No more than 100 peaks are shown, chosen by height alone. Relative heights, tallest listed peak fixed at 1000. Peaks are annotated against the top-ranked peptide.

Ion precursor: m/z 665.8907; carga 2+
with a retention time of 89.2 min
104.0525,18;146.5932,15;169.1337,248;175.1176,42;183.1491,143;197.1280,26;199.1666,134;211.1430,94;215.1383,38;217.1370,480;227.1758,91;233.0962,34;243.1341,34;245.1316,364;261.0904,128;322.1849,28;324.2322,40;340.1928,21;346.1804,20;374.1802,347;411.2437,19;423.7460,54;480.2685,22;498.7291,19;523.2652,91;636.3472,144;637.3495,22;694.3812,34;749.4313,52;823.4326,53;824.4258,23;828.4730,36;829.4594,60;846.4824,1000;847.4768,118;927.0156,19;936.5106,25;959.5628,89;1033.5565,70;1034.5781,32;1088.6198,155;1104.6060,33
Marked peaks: b_2+ 227.18, y_9+ 1033.56, y_7+ 823.43, y_1+ 175.12, y_6+ 694.38, y_10+ 1104.61, y_8+ 936.51
Putative peptide: ILAPLETLFASR
P(correct): 90%
Close rivals: none close
PTMs: none | Precursor mass error: +0.9 ppm | Intensity explained: 8% | Cleavages seen: 6 of 11 | Source protein: ATP-dependent helicase/deoxyribonuclease subunit B (rexB, Q04KF9) | Location: 447-458 | Observed mass: 1329.767 Da | Residues whose order the peaks leave open: T7-S11

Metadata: Species in the dataset: Streptococcus pneumoniae TIGR4 and Streptococcus pneumoniae D39. Recorded for this sample: strain: TIGR4; genotype: wild type; material: cell lysate; extract: size-exclusion fractions 4-5, >10 kDa, SDS-PAGE band. Enzyme used for proteolysis: trypsin. The instrument used was Q Exactive HF.